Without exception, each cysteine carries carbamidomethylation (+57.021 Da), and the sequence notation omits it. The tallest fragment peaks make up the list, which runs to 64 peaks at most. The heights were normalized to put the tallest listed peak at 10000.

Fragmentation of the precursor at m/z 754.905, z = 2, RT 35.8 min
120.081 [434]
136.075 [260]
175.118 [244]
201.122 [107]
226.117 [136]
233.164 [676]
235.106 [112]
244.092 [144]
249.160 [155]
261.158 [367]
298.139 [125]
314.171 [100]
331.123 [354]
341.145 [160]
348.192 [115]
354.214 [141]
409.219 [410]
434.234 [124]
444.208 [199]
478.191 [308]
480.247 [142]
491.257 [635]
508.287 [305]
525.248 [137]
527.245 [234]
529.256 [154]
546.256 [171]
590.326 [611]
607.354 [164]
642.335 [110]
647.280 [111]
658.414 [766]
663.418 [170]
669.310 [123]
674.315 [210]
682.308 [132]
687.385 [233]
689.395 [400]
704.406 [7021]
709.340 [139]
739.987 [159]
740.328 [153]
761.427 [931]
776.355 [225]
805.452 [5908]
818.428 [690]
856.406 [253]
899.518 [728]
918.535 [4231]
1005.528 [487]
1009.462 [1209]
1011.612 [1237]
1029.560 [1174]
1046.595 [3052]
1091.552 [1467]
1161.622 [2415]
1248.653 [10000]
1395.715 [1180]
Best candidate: IFSDQLTPVVAYR
Est. probability: 0.99
PTMs: none
Monoisotopic mass: 1507.8035 Da
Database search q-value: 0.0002
Residues whose order the peaks leave open: A11-Y12
Explained peaks: 120.081 -> F immonium, 136.075 -> Y immonium, 175.118 -> y1, 233.164 -> a2, 235.106 -> int. FS, 244.092 -> int. DQ, 261.158 -> b2, 331.123 -> int. SDQ, 348.192 -> b3, 409.219 -> y3, 444.208 -> int. SDQL, 478.191 -> int. FSDQ, 491.257 -> y4-NH3, 508.287 -> y4, 590.326 -> y5-NH3, 607.354 -> y5, 687.385 -> y6-NH3, 704.406 -> y6, 805.452 -> y7, 918.535 -> y8, 1029.560 -> y9-NH3, 1046.595 -> y9, 1161.622 -> y10, 1248.653 -> y11, 1395.715 -> y12

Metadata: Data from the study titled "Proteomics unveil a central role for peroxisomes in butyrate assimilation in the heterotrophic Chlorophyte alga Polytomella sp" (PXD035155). The sample comes from Polytomella sp. SAG 198.80. Sample conditions: strain: SAG 198.80; material: cells; medium: HBP medium with butyrate (1 gC/L); time: exponential growth phase. The digestion used trypsin. Measurements were performed with Q Exactive HF as the instrument.